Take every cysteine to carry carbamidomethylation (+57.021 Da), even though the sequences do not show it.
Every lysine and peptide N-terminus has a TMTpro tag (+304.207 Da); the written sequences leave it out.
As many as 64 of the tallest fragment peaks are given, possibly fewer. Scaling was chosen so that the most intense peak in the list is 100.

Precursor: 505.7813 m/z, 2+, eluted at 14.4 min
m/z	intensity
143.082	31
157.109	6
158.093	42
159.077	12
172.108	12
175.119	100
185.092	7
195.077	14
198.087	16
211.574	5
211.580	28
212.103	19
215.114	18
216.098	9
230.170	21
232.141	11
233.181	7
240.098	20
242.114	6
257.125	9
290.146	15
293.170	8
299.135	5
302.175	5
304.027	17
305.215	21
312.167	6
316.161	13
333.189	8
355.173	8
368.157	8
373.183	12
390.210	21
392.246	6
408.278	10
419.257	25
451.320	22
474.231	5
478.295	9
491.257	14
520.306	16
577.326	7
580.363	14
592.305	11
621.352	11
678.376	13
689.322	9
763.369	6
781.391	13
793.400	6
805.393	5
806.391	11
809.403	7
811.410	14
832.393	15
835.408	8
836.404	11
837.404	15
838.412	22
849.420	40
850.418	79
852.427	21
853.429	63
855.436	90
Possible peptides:
1. NTTGTGR 99%
Modifications: only the fixed ones | Theoretical neutral mass: 1009.5477 Da | Measured neutral mass: 1009.548 Da | Stretches of unproven order: none
Fragment ions:
175.119,y1 +R
232.141,y2 +G
333.189,y3 +T
390.210,y4 +G
491.257,y5 +T
592.305,y6 +T
419.257,b1 +N
520.306,b2 +T
621.352,b3 +T
678.376,b4 +G
157.109,y1-H2O
158.093,y1-NH3
215.114,y2-NH3
316.161,y3-NH3
373.183,y4-NH3
474.231,y5-NH3
198.087,int(GTG-H2O)
216.098,int(GTG)
305.215,cleaved tag

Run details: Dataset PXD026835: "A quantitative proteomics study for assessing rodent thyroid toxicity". Source organism: Rattus norvegicus. Sample details: strain: Wistar (RjHan:WI), male; material: liver; fraction: 2. The proteins were cleaved with trypsin. Tandem mass spectra were obtained on Q Exactive HF by means of HCD fragmentation.